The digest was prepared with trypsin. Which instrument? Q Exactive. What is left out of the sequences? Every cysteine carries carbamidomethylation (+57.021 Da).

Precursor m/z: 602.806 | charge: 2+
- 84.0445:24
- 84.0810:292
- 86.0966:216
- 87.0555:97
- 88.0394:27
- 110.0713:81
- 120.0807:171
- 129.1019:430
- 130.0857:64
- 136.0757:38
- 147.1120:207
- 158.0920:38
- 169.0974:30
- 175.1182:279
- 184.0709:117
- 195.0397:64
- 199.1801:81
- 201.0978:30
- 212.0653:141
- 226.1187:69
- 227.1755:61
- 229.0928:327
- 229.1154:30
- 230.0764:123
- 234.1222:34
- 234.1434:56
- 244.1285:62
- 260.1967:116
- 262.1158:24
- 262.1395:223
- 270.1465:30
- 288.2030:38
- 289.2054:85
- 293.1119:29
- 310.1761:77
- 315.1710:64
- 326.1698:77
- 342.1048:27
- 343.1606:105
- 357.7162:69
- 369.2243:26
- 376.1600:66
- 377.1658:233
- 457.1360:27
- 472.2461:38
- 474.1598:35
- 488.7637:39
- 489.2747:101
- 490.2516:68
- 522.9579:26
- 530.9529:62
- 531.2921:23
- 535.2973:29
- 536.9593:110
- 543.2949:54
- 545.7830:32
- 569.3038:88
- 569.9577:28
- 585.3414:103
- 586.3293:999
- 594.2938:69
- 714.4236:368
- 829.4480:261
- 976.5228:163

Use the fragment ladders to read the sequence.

For the precursor at m/z 602.806 in charge state 2+, the neutral mass is 1203.597 Da.

We read the y series from the C-terminus, starting from water plus a proton (19.018):
y1 175.1182: +156.1004 = R
y 489.2747: +314.1565 = a gap that fits K + W, or Q + W (order open)
y 586.3293: +97.0546 = P
y 714.4236: +128.0943 = K
y 829.4480: +115.0244 = D
y 976.5228: +147.0748 = F
Gap between the last y ion and the whole peptide (MH+): 228.08 = a gap that fits M + P, or N + N (order open)

For the b series, read from the N-terminus and start from a proton (1.007):
b2 229.0928: +228.0855 = a gap that fits M + P, or N + N (order open)
b3 376.1600: +147.0672 = F

Together the steps give [228.0855 Da]FDKP[314.1565 Da]R, with each open stretch written as its mass.

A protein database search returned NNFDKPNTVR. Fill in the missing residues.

228.0855: NN, 228.086 by calculation
314.1565: NTV, 314.159 by calculation
Peptide mass: 1203.600 Da (calculated).

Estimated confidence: very high
Assignments: immonium K-NH3 84.0810, a1 87.0555, immonium D 88.0394, immonium F 120.0807, y1-NH3 158.0920, y1 175.1182, a2 201.0978, b2-NH3 212.0653, b2 229.0928, internal NF-CO 234.1222, internal DK 244.1285, internal NF 262.1158, y6^2 357.7162, b3 376.1600, y4-NH3 472.2461, b4-NH3 474.1598, y8^2 488.7637, y4 489.2747, y9^2 545.7830, y5-NH3 569.3038, y5 586.3293, p-NH3^2 594.2938, y6 714.4236, y7 829.4480, y8 976.5228